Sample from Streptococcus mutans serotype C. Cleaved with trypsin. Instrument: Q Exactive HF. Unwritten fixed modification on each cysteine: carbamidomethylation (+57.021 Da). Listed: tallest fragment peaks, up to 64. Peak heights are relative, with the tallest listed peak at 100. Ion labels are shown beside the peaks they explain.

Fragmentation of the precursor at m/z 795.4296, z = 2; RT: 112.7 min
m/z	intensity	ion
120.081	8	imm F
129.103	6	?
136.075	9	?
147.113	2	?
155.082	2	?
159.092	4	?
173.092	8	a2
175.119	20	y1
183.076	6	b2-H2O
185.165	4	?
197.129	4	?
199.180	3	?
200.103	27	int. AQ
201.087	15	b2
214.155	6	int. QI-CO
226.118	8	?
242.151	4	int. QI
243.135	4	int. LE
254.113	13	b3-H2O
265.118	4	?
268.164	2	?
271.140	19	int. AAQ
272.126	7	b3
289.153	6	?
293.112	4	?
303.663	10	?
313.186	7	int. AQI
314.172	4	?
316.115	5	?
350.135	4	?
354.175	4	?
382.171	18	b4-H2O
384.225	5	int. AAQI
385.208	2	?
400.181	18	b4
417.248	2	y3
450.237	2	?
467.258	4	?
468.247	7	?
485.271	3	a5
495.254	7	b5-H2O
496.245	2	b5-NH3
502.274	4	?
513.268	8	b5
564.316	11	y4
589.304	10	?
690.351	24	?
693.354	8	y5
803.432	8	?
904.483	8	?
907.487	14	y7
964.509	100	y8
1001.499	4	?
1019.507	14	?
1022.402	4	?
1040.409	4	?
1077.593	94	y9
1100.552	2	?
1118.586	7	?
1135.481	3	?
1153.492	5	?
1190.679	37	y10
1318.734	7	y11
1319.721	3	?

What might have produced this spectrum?
EAAQILGLTEFLER
Probability: 0.99